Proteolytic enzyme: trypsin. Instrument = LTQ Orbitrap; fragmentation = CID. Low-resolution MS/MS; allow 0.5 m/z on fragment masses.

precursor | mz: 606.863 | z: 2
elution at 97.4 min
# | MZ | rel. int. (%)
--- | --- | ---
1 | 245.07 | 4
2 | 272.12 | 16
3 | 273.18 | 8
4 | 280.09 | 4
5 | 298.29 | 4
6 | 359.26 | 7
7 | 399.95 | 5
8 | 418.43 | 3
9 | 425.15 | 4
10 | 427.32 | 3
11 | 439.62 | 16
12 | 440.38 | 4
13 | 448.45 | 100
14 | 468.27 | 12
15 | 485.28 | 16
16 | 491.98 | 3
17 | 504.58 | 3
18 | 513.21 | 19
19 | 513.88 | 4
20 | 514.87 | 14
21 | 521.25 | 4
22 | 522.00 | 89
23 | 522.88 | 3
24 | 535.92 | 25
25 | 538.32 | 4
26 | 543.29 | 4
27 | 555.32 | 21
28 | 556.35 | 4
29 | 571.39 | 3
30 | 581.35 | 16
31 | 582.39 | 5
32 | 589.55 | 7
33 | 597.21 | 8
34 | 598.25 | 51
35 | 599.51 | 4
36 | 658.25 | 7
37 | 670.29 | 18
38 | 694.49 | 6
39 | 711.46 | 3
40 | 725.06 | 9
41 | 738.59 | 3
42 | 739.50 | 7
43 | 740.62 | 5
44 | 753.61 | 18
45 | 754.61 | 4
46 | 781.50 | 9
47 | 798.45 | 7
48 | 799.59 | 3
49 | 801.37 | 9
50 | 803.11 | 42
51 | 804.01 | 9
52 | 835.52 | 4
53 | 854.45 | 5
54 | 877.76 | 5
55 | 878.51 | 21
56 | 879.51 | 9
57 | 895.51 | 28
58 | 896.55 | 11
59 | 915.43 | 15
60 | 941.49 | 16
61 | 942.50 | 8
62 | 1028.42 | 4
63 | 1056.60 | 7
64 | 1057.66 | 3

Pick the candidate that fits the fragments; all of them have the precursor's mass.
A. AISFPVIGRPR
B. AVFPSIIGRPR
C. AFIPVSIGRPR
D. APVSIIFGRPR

Answer: B
Count of matched b and y ions: 7 for A, 11 for B, 5 for C and 7 for D.

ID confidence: 99%
Annotation:
y(8)^2: 448.45
y(9)^2: 522.00
y(8): 895.51
y(8)-NH3: 878.51
b(9): 941.49
y(2): 272.12
y(5)-NH3: 581.35
y(4): 485.28
y(4)-NH3: 468.27
y(8) iso1: 896.55
y(8)-NH3 iso1: 879.51
y(7)-NH3: 781.50
b(6)-H2O: 597.21
b(9) iso1: 942.50
y(7): 798.45
y(5)-NH3 iso1: 582.39
y(10)^2: 571.39
y(6): 711.46
y(7) iso1: 799.59